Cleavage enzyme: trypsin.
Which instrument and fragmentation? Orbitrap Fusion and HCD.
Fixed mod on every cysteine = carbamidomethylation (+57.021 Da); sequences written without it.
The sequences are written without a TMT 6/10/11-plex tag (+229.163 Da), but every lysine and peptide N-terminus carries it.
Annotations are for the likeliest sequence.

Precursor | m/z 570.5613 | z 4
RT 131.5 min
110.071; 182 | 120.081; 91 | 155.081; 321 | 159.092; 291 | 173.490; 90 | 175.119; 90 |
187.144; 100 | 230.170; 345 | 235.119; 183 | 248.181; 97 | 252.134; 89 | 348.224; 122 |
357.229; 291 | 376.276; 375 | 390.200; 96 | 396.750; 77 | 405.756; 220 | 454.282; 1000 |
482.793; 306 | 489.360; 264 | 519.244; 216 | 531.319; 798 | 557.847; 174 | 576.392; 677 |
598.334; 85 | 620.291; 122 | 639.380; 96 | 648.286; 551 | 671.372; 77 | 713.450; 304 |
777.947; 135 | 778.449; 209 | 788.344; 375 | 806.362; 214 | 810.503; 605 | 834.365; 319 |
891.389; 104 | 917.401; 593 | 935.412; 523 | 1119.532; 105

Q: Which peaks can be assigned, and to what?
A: y1 = 376.276; y2 = 489.360; y3 = 576.392; y4 = 713.450; y4++ = 357.229; y5 = 810.503; y5++ = 405.756; y6++ = 454.282; y7++ = 482.793; y8++ = 531.319; b1 = 390.200; b2 = 519.244; b3 = 648.286; b4 = 834.365; b5 = 935.412; b7 = 1119.532; y4-H2O++ = 348.224; y5-H2O++ = 396.750; b5-H2O = 917.401; a3 = 620.291; PG internal = 155.081; PH internal = 235.119; PGP internal = 252.134; H immonium = 110.071; W immonium = 159.092; intact tag = 230.170

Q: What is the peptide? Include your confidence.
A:
* CEEWTIAVPGPPHSLK, 0.99